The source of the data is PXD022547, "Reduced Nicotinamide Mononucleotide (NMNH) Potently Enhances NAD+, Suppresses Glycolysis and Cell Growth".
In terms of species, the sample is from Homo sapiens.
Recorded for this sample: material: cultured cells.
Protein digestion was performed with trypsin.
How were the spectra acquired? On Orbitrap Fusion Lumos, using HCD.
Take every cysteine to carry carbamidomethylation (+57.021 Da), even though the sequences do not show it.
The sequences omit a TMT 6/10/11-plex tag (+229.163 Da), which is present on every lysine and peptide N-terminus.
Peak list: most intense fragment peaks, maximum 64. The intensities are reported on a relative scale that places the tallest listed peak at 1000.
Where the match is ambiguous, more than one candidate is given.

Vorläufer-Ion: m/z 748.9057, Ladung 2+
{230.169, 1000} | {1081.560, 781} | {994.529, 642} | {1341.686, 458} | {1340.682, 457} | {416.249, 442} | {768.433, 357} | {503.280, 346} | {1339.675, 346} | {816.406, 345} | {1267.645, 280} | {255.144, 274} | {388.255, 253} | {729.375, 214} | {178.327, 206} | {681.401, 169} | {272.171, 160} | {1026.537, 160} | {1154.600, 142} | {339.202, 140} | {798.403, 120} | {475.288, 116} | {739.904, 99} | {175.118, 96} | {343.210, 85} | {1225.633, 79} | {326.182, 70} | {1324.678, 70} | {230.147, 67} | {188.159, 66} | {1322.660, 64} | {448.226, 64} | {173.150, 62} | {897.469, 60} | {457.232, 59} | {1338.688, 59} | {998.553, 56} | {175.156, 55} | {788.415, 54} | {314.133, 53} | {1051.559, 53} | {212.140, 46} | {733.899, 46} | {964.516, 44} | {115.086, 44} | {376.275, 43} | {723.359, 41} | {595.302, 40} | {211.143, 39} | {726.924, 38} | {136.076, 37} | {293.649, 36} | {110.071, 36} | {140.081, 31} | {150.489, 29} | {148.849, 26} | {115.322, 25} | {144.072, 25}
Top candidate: WSPESPLQAPR (high)
Formula: C65[13C]4H106N17[15N]O19 | Calculated monoisotopic mass: 1495.7986 Da | Explained intensity: 68% | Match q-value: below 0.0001 | Protein: Procollagen galactosyltransferase 1 (COLGALT1, Q8NBJ5) | Residues: 43-53
Annotated peaks: 175.12: y1, 211.14: internal-PL, 230.17: intact tag, 255.14: y2-NH3, 272.17: y2, 314.13: internal-SPE, 326.18: y3-NH3, 339.20: internal-PLQ, 343.21: y3, 388.26: a1, 416.25: b1, 475.29: a2, 503.28: b2, 681.40: y6, 729.38: b4, 739.90: precursor-H2O(2+), 768.43: y7, 788.42: a5, 798.40: b5-H2O, 816.41: b5, 897.47: y8, 994.53: y9, 998.55: a7, 1026.54: b7, 1081.56: y10, 1154.60: b8, 1225.63: b9